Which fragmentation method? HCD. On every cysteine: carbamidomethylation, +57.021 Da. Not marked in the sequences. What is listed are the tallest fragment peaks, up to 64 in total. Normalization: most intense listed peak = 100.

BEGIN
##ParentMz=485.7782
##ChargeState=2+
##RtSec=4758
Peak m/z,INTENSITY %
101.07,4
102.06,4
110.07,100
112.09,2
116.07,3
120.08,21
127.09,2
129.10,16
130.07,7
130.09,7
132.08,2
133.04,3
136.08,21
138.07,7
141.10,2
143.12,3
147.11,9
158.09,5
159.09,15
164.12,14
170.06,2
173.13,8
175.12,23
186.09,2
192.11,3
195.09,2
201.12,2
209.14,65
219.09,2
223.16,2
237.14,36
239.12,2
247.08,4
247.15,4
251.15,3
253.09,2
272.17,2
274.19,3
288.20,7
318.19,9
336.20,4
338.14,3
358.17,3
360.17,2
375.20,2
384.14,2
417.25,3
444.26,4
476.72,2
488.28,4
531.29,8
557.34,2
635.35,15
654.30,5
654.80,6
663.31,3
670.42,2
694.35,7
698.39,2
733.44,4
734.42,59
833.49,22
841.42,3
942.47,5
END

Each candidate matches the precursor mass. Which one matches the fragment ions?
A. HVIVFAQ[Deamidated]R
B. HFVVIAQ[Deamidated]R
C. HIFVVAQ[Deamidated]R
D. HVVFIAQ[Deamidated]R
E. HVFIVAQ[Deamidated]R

D fits best.

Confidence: 99%
Annotated peaks: {"immonium H": 110.07, "immonium R-NH3": 112.09, "immonium F": 120.08, "y1-NH3": 158.09, "y1": 175.12, "a2": 209.14, "b2": 237.14, "internal-VF": 247.15, "b3-H2O": 318.19, "b3": 336.20, "y3-NH3": 358.17, "y3": 375.20, "y7^2+": 417.25, "y4": 488.28, "y5": 635.35, "y6": 734.42, "y7": 833.49}